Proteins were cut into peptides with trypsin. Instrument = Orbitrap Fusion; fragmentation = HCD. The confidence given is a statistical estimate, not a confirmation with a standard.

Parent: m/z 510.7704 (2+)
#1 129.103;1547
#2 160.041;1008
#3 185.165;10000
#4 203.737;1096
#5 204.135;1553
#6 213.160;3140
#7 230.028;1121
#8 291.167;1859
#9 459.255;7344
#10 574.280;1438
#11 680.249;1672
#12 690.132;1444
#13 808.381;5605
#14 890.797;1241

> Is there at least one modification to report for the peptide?
The answer is no.

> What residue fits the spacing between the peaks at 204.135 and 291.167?
The residue matching the gap of 87.032 is serine (S), residue mass 87.032.

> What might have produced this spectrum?
1. LVSFDPASGK - 99%

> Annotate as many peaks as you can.
185.165 a2, 459.255 y5, 808.381 y8, 213.160 b2, 291.167 y3, 204.135 y2, 129.103 y1-H2O, 574.280 y6

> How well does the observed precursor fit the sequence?
Theoretical m/z = 510.7717, thus error = -2.5 ppm.